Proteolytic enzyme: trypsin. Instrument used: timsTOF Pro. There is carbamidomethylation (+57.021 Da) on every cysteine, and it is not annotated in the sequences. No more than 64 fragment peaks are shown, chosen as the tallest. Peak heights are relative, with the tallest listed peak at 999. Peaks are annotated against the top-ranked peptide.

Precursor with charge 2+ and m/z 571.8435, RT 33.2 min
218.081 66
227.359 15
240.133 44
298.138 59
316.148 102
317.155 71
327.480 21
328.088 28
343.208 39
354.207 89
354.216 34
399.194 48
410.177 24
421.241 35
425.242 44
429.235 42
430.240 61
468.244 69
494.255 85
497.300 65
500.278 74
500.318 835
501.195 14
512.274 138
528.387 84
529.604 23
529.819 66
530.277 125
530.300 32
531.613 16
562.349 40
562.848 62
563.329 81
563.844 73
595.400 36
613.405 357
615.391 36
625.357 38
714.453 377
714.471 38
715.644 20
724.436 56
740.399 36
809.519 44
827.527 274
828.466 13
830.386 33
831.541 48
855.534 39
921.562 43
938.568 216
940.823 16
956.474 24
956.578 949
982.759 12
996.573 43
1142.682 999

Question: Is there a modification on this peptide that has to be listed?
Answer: No modifications to list.

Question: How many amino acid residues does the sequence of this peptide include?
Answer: 10 residues long.

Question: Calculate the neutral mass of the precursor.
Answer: In daltons, 1141.672, from (m/z − 1.00728) × 2.

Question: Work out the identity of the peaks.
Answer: b3-H2O at 298.138, b3 at 316.148, PQK internal at 354.216, b4 at 429.235, y4 at 500.318, b5-H2O at 512.274, b5 at 530.277, precursor-NH3++ at 563.329, y5 at 613.405, b6-H2O at 625.357, y6 at 714.453, y7-H2O at 809.519, y7 at 827.527, y8-H2O at 938.568, y8 at 956.578, b9 at 996.573, precursor at 1142.682

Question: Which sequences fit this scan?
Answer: SVELTLPQKK (prob. 0.99)

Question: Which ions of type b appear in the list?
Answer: b3, b4, b5 and b9.

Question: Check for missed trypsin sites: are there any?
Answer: Total missed: 1 (after K9).

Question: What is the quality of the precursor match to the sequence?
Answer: Calc. m/z 571.8426, error +1.6 ppm.